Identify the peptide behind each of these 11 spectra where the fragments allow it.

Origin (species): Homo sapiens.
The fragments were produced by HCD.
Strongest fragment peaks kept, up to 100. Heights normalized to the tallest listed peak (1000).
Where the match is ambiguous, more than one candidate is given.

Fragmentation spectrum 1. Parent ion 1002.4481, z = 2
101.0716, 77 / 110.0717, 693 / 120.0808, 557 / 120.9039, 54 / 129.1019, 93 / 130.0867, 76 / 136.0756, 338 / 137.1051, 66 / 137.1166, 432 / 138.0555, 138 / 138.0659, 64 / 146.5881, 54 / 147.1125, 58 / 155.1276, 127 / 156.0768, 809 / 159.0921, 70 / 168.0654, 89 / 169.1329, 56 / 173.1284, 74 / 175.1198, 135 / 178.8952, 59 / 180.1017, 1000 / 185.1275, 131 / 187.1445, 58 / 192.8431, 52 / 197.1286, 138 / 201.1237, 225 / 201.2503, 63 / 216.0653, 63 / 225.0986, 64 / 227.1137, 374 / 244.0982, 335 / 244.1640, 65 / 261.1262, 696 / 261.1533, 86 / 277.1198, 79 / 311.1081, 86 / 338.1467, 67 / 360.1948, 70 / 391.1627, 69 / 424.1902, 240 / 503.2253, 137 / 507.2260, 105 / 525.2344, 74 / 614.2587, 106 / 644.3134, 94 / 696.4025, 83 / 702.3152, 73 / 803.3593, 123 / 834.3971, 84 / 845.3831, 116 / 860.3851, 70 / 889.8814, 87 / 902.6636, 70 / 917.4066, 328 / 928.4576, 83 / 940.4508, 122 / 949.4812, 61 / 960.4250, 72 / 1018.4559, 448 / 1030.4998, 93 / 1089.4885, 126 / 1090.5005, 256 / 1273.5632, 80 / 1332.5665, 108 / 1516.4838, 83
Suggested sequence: LM[+15.9949]YTFDQATGGTAQFEAH - near certain
PTMs: oxidation on M2; Calculated monoisotopic mass: 2002.8731 Da; From protein: Isoleucine--tRNA ligase, cytoplasmic (IARS1, P41252); Residues: 947-964; Neutral mass: 2002.882 Da; Order not shown by the fragments: L1-M2, D6-Q7, A13-Q14, F15-E16
Ion assignments: 101.07 Q immonium; 110.07 H immonium; 120.08 F immonium; 136.08 Y immonium; 138.07 y1-18; 156.08 y1; 197.13 b2-64; 227.11 y2; 261.13 b2; 338.15 y3-18; 424.19 b3; 503.23 y4; 507.23 b4-18; 525.23 b4; 614.26 y5-17; 702.32 y6; 803.36 y7; 860.39 y8; 917.41 y9; 1018.46 y10; 1089.49 y11; 1332.57 y13

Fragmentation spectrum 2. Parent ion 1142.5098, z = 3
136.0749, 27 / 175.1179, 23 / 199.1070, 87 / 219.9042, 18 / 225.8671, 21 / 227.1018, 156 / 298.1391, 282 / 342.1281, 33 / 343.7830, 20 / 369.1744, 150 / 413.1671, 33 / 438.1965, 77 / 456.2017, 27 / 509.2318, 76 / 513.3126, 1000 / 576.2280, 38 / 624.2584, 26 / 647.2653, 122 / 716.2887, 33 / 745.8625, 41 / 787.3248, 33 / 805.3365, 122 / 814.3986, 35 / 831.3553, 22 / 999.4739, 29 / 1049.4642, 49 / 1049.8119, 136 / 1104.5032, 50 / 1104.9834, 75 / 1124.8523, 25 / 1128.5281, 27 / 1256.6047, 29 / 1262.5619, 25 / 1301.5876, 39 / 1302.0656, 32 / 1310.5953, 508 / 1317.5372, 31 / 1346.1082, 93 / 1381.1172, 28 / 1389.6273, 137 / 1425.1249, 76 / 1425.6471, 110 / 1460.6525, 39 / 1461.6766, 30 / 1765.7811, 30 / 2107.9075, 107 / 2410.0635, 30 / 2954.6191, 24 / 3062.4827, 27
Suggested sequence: YDPEAASAPGSGNPC[+57.0215]HEASAAQKENAGEDPGLAR isolated at M+1 - very likely
PTMs: carbamidomethylation on C15; Calculated monoisotopic mass: 3423.5022 Da; From protein: Dermcidin (DCD, P81605); Residues: 20-53; Neutral mass: 3424.508 Da (M+1 peak); Order not shown by the fragments: Y1-E4, P9-N13, P14-Q22, N25-A26, G27-D29, P30-A33
Ion assignments: 136.07 Y immonium; 175.12 y1; 199.11 internal-PE-28; 227.10 internal-PE; 298.14 internal-PEA; 342.13 internal-DPE; 369.17 internal-PEAA; 413.17 internal-DPEA; 513.31 y5; 576.23 b5; 647.27 b6; 716.29 b7-18; 787.32 b8-18; 805.34 b8; 814.40 y8; 999.47 y10; 1104.50 y21^2+; 1128.53 y11; 1256.60 y12; 1301.59 y26-18^2+; 1302.07 y26-17^2+; 1310.60 y26^2+; 1346.11 y27^2+; 1381.12 y28-17^2+; 1389.63 y28^2+; 1425.12 y29^2+; 1460.65 y30^2+

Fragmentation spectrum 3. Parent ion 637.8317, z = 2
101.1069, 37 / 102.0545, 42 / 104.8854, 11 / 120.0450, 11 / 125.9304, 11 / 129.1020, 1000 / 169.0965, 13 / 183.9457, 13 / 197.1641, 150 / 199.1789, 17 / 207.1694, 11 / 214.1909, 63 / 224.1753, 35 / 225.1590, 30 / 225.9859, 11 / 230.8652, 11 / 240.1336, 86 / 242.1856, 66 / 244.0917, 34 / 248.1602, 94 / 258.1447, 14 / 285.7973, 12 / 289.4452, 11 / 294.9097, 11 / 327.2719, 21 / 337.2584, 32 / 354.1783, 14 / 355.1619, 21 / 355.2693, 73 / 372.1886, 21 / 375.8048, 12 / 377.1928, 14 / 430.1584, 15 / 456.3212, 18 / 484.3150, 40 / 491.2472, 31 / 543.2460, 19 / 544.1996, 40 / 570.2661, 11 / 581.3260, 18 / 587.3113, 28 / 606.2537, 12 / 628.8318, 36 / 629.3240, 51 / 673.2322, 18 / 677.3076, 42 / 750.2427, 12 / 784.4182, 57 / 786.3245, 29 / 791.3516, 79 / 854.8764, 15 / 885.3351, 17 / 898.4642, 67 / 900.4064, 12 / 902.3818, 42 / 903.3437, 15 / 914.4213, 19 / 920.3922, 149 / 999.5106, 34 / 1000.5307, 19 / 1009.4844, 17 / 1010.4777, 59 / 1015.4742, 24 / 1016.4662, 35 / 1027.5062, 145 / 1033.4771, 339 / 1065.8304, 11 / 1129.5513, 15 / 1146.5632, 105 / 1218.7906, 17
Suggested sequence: KIIENGENEKT - near certain
PTMs: none; Calculated monoisotopic mass: 1273.6514 Da; From protein: Oligoribonuclease, mitochondrial (REXO2, Q9Y3B8); Residues: 225-235; Neutral mass: 1273.649 Da; Order not shown by the fragments: G6-E7, K10-T11
Ion assignments: 101.11 a1; 102.05 y1-18; 214.19 a2; 224.18 b2-18; 225.16 b2-17; 240.13 internal-EK-18; 242.19 b2; 244.09 internal-EN; 248.16 y2; 258.14 internal-EK; 327.27 a3; 337.26 b3-18; 354.18 internal-NEK-18; 355.27 b3; 372.19 internal-NEK; 430.16 internal-ENGE; 484.32 b4; 491.25 y4; 581.33 b5-17; 628.83 parent-18^2+; 629.32 parent-17^2+; 677.31 y6; 784.42 b7; 791.35 y7; 898.46 b8; 902.38 y8-18; 920.39 y8; 999.51 a9; 1009.48 b9-18; 1010.48 b9-17; 1015.47 y9-18; 1027.51 b9; 1033.48 y9; 1146.56 y10

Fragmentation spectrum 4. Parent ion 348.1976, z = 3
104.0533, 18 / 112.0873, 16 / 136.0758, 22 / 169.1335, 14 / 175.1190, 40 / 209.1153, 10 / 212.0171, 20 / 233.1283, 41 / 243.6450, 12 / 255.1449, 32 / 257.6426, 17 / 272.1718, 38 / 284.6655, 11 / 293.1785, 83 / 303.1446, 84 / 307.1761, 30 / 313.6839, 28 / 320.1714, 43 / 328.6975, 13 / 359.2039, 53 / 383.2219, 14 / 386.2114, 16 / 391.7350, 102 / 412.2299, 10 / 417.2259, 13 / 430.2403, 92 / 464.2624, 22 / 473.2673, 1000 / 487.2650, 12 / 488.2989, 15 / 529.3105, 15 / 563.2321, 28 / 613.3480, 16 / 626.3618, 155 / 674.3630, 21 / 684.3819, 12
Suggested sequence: PYRPVASPR - near certain
PTMs: none; Calculated monoisotopic mass: 1041.5720 Da; From protein: Zinc finger protein ZIC 3 (ZIC3, O60481); Residues: 198-206; Neutral mass: 1041.571 Da; Order not shown by the fragments: none
Ion assignments: 112.09 R-17 immonium; 136.08 Y immonium; 175.12 y1; 209.12 b3^2+; 233.13 a2; 255.14 y2-17; 257.64 b4^2+; 272.17 y2; 307.18 b5^2+; 313.68 y6^2+; 320.17 internal-YR; 359.20 y3; 383.22 y7-17^2+; 386.21 b7^2+; 391.74 y7^2+; 412.23 y4-18; 417.23 b3; 430.24 y4; 464.26 y8-18^2+; 473.27 y8^2+; 529.31 y5; 613.35 b5; 626.36 y6; 684.38 b6

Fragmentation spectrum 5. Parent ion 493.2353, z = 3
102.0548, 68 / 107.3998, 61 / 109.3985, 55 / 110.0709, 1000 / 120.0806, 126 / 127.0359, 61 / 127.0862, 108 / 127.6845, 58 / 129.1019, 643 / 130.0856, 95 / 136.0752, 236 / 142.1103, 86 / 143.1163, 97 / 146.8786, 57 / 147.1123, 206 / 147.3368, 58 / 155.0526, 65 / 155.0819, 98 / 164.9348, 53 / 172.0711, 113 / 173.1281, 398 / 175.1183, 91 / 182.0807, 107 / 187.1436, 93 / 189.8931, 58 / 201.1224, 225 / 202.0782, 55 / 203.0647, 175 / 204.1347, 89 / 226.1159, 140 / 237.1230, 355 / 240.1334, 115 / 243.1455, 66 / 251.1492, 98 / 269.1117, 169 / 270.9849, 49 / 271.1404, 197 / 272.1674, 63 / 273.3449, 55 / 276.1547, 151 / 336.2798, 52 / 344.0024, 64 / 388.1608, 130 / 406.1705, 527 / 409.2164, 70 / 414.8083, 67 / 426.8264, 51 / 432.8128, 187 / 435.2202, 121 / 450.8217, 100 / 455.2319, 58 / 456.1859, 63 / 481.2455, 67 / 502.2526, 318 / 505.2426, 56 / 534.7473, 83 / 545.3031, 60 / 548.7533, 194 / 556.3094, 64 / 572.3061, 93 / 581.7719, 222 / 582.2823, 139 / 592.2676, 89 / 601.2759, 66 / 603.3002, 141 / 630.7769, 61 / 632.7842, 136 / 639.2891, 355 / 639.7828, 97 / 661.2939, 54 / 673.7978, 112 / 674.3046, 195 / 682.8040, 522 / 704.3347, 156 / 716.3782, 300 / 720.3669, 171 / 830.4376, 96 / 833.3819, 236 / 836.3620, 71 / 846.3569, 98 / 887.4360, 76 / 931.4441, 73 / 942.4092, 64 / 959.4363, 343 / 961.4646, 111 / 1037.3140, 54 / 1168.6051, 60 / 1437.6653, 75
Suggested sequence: LSDSNKENALHSY - near certain
PTMs: none; Calculated monoisotopic mass: 1476.6845 Da; From protein: TRIO and F-actin-binding protein (TRIOBP, Q9H2D6); Residues: 1897-1909; Neutral mass: 1476.684 Da; Order not shown by the fragments: S4-N5, N8-A9
Ion assignments: 102.05 E immonium; 110.07 H immonium; 136.08 Y immonium; 173.13 a2; 182.08 y1; 201.12 b2; 203.06 internal-SD; 243.15 internal-NK; 251.15 internal-LH; 269.11 y2; 388.16 y3-18; 406.17 y3; 409.22 internal-ALHS; 581.77 y10^2+; 630.78 y11-17^2+; 639.29 y11^2+; 673.80 y12-18^2+; 682.80 y12^2+; 704.33 y6; 833.38 y7; 931.44 a9; 942.41 b9-17; 959.44 b9; 961.46 y8

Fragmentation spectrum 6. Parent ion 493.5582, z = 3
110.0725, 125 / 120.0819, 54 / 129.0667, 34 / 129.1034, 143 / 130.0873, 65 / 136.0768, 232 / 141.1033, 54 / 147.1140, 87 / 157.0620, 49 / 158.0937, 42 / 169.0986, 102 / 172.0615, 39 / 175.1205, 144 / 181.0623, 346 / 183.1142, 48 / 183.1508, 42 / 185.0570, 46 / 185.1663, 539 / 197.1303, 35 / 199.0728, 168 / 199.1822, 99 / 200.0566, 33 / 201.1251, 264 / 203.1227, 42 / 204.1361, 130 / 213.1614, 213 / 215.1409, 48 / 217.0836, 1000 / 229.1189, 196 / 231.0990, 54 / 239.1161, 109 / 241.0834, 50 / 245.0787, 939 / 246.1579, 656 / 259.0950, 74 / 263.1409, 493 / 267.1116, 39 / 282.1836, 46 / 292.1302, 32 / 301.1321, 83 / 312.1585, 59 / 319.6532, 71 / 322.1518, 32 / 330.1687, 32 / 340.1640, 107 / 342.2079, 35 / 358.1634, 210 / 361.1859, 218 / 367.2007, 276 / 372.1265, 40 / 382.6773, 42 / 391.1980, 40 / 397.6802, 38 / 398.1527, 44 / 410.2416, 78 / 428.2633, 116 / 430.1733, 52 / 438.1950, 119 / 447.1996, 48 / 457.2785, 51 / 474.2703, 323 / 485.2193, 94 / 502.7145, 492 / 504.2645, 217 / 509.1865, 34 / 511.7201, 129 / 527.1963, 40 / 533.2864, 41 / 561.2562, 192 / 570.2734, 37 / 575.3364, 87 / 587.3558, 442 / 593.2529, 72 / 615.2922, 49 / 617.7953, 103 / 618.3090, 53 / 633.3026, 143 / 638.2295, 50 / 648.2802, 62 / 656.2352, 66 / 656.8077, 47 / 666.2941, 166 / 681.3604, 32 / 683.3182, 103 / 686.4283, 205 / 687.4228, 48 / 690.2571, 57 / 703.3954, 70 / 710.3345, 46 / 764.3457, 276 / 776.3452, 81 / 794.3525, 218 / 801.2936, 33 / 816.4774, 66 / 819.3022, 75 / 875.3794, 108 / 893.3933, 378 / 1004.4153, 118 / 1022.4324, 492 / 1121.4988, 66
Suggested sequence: DELVEEMEHYGK - near certain
PTMs: none; Calculated monoisotopic mass: 1477.6395 Da; From protein: Procollagen-lysine,2-oxoglutarate 5-dioxygenase 2 (PLOD2, O00469); Residues: 577-588; Neutral mass: 1477.653 Da; Order not shown by the fragments: D1-E2
Ion assignments: 110.07 H immonium; 129.10 y1-18; 130.09 y1-17; 136.08 Y immonium; 147.11 y1; 185.17 internal-LV-28; 201.13 internal-VE-28; 204.14 y2; 213.16 internal-LV; 217.08 a2; 229.12 internal-VE; 231.10 internal-EE-28; 239.12 internal-EH-28; 241.08 internal-EE-18; 245.08 b2; 259.10 internal-EE; 267.11 internal-EH; 301.13 internal-HY; 330.17 a3; 342.21 internal-ELV; 358.16 b3; 367.20 y3; 382.68 y6^2+; 398.15 internal-MEH; 430.17 internal-EHY; 438.20 y7-18^2+; 447.20 y7^2+; 502.71 y8-18^2+; 504.26 y4; 511.72 y8^2+; 527.20 internal-EMEH; 561.26 y9^2+; 615.29 y5-18; 617.80 y10^2+; 633.30 y5; 764.35 y6; 875.38 y7-18; 893.39 y7; 1004.42 y8-18; 1022.43 y8; 1121.50 y9

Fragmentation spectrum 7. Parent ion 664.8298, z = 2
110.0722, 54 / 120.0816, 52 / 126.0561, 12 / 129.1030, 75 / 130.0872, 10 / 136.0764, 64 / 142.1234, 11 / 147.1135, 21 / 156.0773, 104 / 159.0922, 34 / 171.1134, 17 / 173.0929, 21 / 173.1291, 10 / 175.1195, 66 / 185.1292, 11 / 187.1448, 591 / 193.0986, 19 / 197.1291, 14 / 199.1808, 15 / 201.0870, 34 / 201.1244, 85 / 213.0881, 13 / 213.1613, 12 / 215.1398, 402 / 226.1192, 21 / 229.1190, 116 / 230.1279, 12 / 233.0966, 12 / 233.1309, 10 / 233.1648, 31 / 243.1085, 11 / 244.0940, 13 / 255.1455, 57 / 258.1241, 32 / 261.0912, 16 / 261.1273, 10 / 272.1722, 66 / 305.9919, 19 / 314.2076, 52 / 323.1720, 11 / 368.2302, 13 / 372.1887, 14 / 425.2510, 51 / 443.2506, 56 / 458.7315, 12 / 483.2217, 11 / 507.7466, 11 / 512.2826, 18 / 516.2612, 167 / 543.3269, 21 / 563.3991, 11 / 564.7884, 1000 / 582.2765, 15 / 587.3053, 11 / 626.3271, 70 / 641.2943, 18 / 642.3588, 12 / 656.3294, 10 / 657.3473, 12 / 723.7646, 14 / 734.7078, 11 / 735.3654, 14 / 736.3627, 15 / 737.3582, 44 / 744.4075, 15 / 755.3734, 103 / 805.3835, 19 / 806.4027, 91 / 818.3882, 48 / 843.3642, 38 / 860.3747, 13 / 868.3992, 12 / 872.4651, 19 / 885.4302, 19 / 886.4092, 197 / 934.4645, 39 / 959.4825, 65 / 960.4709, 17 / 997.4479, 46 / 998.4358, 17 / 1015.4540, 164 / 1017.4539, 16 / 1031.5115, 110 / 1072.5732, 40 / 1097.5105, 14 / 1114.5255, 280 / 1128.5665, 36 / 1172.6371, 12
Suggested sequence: TIVEMENSGLVH - near certain
PTMs: none; Calculated monoisotopic mass: 1327.6442 Da; From protein: Cullin-3 (CUL3, Q13618); Residues: 275-286; Neutral mass: 1327.645 Da; Order not shown by the fragments: T1-I2
Ion assignments: 110.07 H immonium; 156.08 y1; 171.11 internal-GL; 187.14 a2; 197.13 b2-18; 201.12 internal-VE-28; 213.16 internal-IV; 215.14 b2; 229.12 internal-VE; 233.10 internal-EM-28; 244.09 internal-EN; 255.15 y2; 261.09 internal-EM; 314.21 b3; 368.23 y3; 372.19 internal-NSGL; 425.25 y4; 443.25 b4; 512.28 y5; 626.33 y6; 737.36 y7-18; 755.37 y7; 868.40 y8-18; 886.41 y8; 997.45 y9-18; 998.44 y9-17; 1015.45 y9; 1114.53 y10

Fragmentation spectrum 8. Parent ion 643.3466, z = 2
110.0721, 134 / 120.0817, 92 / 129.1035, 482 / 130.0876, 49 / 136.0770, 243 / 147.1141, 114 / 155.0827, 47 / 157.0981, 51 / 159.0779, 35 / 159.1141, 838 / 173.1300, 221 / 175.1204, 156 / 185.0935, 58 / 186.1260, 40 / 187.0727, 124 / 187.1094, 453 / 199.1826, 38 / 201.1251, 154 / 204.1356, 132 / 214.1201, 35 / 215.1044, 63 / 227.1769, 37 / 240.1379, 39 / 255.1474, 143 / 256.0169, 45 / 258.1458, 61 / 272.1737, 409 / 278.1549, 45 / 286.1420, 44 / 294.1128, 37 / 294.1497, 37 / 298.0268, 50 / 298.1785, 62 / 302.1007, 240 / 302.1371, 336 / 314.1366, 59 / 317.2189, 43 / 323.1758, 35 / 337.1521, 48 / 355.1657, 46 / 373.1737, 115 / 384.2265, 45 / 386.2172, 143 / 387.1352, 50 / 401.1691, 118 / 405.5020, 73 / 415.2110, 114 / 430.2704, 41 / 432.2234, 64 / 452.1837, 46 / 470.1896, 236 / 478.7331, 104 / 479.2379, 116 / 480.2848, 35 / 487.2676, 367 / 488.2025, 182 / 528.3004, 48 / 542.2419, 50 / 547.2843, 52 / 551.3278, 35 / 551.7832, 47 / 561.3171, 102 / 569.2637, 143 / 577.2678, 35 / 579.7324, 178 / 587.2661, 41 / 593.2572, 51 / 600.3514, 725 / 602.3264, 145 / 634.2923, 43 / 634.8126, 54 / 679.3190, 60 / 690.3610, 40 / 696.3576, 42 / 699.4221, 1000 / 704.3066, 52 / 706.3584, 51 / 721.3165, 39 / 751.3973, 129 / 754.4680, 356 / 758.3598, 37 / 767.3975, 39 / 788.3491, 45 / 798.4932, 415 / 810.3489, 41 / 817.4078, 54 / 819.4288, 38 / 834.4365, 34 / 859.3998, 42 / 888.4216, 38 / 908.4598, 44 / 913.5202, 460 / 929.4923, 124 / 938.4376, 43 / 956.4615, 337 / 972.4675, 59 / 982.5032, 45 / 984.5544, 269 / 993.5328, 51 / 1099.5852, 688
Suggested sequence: SVDADVVLTNPR - near certain
PTMs: none; Calculated monoisotopic mass: 1284.6674 Da; From protein: Procollagen-lysine,2-oxoglutarate 5-dioxygenase 2 (PLOD2, O00469); Residues: 390-401; Neutral mass: 1284.679 Da; Order not shown by the fragments: S1-V2
Ion assignments: 159.08 internal-DA-28; 159.11 a2; 175.12 y1; 187.07 internal-DA; 187.11 b2; 215.10 internal-VD; 255.15 y2-17; 272.17 y2; 286.14 internal-VDA; 302.10 internal-DAD; 302.14 b3; 355.17 b4-18; 373.17 b4; 386.22 y3; 401.17 internal-VDAD; 470.19 b5-18; 487.27 y4; 488.20 b5; 569.26 b6-18; 587.27 b6; 600.35 y5; 699.42 y6; 798.49 y7; 913.52 y8; 984.55 y9; 1099.59 y10

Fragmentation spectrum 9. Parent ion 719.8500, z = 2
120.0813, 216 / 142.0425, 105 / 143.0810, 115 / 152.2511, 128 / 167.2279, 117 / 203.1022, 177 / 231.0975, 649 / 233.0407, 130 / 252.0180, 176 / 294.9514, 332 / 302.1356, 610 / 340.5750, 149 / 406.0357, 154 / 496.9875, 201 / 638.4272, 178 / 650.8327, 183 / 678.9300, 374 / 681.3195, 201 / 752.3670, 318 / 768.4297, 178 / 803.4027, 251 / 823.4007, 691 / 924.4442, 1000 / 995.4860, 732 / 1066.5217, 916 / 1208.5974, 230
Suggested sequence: TEAAAATAAIMMMR - near certain
PTMs: none; Calculated monoisotopic mass: 1437.6778 Da; From protein: Serpin B6 (SERPINB6, P35237); Residues: 328-341; Neutral mass: 1437.685 Da; Order not shown by the fragments: T1-E2, I10-R14
Ion assignments: 143.08 internal-AA; 203.10 a2; 231.10 b2; 302.14 b3; 681.32 y5; 752.37 y6; 823.40 y7; 924.44 y8; 995.49 y9; 1066.52 y10; 1208.60 y12

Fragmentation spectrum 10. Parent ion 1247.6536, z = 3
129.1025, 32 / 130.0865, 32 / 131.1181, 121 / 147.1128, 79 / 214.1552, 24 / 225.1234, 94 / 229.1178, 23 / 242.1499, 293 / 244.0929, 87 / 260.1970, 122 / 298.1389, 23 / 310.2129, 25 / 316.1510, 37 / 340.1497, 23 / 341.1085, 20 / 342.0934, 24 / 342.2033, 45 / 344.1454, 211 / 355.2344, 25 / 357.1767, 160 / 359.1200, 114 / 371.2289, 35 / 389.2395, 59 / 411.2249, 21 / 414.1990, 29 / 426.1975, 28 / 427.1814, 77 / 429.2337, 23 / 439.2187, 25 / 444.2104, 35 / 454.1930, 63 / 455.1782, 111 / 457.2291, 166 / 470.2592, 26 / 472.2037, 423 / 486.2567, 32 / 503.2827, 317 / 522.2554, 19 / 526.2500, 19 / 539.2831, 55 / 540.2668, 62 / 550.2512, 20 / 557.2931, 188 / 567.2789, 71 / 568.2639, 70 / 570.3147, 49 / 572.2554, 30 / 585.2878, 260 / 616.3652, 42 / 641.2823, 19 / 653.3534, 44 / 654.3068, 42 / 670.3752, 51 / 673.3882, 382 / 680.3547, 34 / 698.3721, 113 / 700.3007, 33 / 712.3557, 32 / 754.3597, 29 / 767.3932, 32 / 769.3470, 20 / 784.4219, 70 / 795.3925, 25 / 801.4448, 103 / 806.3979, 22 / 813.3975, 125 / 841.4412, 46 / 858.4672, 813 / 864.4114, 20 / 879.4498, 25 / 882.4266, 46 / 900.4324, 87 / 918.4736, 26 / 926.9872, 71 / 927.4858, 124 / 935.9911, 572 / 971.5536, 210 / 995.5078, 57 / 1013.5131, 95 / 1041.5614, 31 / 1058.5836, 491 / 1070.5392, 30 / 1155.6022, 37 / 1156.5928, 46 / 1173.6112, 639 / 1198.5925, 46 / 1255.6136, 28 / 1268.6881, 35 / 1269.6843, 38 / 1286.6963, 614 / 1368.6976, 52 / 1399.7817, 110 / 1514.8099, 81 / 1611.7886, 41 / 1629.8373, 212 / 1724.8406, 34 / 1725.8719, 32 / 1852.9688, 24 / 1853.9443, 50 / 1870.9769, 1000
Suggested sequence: GTFLMSVGDEK[+42.0106]DILPPKLQDDILDSLGQGINELK - toss-up; alternatively GTFLMSVGDEKDILPPK[+42.0106]LQDDILDSLGQGINELK - long shot
Too few site-determining ions to place the modification firmly.
From protein: DENN domain-containing protein 2D (DENND2D, Q9H6A0); Residues: 333-366; Neutral mass: 3739.939 Da
Ion assignments for the first candidate: 129.10 y1-18; 130.09 y1-17; 147.11 y1; 214.16 internal-LQ-28; 229.12 internal-DI; 242.15 internal-LQ; 244.09 internal-QD; 260.20 y2; 298.14 internal-LDS-18; 316.15 internal-LDS; 342.20 internal-DIL; 344.15 internal-DDI; 357.18 internal-LQD; 359.12 internal-QDD; 371.23 y3-18; 389.24 y3; 414.20 internal-GINE; 429.23 internal-ILDS; 457.23 internal-DDIL; 470.26 internal-INEL; 472.20 internal-GDEK[+42.0106]; 486.26 y4-17; 503.28 y4; 616.37 y5; 673.39 y6; 784.42 y7-17; 801.44 y7; 841.44 y8-17; 858.47 y8; 879.45 y16^2+; 926.99 b17-18^2+; 927.49 b17-18^2+ iso1; 935.99 b17^2+; 971.55 y9; 1041.56 y10-17; 1058.58 y10; 1155.60 y11-18; 1156.59 y11-17; 1173.61 y11; 1268.69 y12-18; 1269.68 y12-18 iso1; 1286.70 y12; 1399.78 y13; 1514.81 y14; 1629.84 y15; 1853.94 b17-17; 1870.98 b17

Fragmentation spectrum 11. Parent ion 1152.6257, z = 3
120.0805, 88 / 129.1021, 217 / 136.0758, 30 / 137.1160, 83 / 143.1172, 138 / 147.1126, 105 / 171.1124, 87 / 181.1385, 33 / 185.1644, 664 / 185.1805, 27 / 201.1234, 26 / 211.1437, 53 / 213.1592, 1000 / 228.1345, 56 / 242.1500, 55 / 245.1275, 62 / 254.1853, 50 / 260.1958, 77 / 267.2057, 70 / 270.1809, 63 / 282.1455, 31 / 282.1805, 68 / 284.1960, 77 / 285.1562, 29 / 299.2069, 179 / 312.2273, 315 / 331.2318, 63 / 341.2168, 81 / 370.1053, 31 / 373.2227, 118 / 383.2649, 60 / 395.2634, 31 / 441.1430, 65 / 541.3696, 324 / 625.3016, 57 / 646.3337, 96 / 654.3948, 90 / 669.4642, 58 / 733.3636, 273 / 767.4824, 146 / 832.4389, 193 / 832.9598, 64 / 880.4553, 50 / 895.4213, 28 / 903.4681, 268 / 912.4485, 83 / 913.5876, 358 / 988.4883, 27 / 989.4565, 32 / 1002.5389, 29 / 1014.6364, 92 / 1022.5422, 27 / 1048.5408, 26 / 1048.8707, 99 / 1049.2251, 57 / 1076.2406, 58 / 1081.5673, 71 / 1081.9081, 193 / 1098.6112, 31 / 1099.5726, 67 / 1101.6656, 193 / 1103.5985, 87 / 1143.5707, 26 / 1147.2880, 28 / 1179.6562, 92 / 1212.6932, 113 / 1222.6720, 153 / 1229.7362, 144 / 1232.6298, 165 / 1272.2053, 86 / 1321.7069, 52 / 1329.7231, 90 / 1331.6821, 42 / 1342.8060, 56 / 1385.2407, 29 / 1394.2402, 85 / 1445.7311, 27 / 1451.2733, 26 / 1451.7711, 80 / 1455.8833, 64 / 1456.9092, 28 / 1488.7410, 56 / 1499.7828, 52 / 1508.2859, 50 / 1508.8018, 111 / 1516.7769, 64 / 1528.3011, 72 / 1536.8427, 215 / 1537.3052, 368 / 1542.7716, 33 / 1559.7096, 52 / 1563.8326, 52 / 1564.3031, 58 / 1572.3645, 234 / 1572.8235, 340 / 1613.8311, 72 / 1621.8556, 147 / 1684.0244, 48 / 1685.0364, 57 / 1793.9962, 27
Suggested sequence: IVVAGNNEDVSFSRPADLDLIQSTPFKPLALK isolated at M+1 - very likely
PTMs: none; Calculated monoisotopic mass: 3453.8508 Da; From protein: Mitochondrial fission factor (MFF, Q9GZY8); Residues: 83-114; Neutral mass: 3454.855 Da (M+1 peak); Order not shown by the fragments: I1-V2, S11-R14, P15-D19, P25-F26, P28-L29
Ion assignments: 120.08 F immonium; 129.10 y1-18; 143.12 internal-VA-28; 147.11 y1; 171.11 internal-VA; 185.16 a2; 211.14 internal-PL; 213.16 b2; 228.13 internal-VAG; 242.15 internal-IQ; 245.13 internal-PF; 260.20 y2; 270.18 internal-VVA; 282.18 internal-PLA; 312.23 b3; 331.23 y3; 373.22 internal-PFK; 383.26 b4; 395.26 internal-PLAL; 541.37 y5; 654.39 internal-PFKPLA; 669.46 y6; 895.42 b9-17; 912.45 b9; 913.59 y8; 1014.64 y9; 1081.57 y30^3+; 1081.91 y30^3+ iso1; 1101.67 y10; 1212.69 y11-17; 1222.67 y22^2+; 1229.74 y11; 1272.21 y23^2+; 1329.72 y24^2+; 1342.81 y12; 1385.24 y25-18^2+; 1394.24 y25^2+; 1451.27 y26^2+; 1451.77 y26^2+ iso1; 1455.88 y13; 1488.74 b14; 1499.78 y27-17^2+; 1508.29 y27^2+; 1528.30 y28-17^2+; 1621.86 y30^2+